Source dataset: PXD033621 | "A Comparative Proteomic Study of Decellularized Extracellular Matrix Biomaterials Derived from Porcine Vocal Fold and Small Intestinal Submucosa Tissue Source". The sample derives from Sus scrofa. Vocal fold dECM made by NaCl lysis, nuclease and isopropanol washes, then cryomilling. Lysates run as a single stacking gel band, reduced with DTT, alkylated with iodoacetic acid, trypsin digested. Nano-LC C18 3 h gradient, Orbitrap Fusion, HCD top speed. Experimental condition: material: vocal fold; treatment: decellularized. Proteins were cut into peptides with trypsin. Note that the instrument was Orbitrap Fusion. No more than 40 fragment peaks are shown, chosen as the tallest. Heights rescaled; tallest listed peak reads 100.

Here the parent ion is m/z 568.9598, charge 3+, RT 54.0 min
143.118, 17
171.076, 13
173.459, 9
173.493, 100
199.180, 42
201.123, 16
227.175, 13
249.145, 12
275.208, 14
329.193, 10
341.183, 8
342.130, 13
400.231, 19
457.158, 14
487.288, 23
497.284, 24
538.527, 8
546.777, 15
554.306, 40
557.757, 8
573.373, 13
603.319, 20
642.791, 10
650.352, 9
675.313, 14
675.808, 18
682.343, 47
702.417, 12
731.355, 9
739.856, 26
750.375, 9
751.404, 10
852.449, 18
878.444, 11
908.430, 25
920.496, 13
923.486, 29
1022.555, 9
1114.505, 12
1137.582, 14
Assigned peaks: 199.180 -> a(2), 227.175 -> b(2), 275.208 -> y(2), 341.183 -> internal-PDK, 342.130 -> internal-DPE, 457.158 -> internal-DPED, 487.288 -> y(4), 650.352 -> y(5), 682.343 -> y(12)++, 739.856 -> y(13)++, 751.404 -> y(6), 852.449 -> y(7), 923.486 -> y(8), 1022.555 -> y(9), 1137.582 -> y(10)
Assignment: IIDPEDVATTYPDKK (prob. 50%) / LLDPEDVATTYPDKK (prob. 50%)